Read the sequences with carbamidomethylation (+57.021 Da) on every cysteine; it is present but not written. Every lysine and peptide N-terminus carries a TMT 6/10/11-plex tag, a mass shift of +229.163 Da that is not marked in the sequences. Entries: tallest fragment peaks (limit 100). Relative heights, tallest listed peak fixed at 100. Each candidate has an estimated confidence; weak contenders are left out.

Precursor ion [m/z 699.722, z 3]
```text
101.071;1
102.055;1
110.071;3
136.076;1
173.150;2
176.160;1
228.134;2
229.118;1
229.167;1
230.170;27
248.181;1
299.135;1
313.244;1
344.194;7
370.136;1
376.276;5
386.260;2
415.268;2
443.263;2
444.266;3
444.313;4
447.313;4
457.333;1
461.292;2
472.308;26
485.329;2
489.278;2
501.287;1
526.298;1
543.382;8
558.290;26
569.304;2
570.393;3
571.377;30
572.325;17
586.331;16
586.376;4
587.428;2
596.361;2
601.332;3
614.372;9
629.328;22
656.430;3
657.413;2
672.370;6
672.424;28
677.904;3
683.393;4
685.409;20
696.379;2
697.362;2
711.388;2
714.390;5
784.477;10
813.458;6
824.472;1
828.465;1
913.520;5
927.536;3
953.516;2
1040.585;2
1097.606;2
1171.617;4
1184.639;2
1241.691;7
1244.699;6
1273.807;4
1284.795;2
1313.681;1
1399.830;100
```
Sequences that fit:
  NEIVVTDFHNHSVK | strong, 90%
PTMs: only the fixed ones; Elemental formula: C88[13C]8H151N23[15N]2O27; Monoisotopic mass: 2096.1420 Da; Explained intensity: 15%; Bond coverage: 4 of 13; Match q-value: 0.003; Protein match: Tripartite motif-containing protein 3 (TRIM3, O75382); Location: 634-647; Protein's organism: Homo sapiens; Observed mass: 2096.144 Da; Order taken from the database: N1-V4, T6-D7, F8-V13
Fragment assignments: 102.055 [Imm-E], 110.071 [Imm-H], 230.170 [cleaved tag], 376.276 [y1], 457.333 [y2-H2O], 657.413 [a4], 685.409 [b4], 784.477 [b5], 1097.606 [y7], 1313.681 [y9]

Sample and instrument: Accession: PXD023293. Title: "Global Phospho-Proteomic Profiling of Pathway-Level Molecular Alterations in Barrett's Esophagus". Sample from Homo sapiens. Recorded for this sample: material: esophageal biopsy; multiplexed: Barrett's esophagus, paired adjacent normal and non-Barrett's control biopsies. Digestion enzyme: trypsin. Tandem mass spectra were obtained on Q Exactive HF-X. Where isotope peaks gave a fragment's charge, it was converted to its singly charged m/z.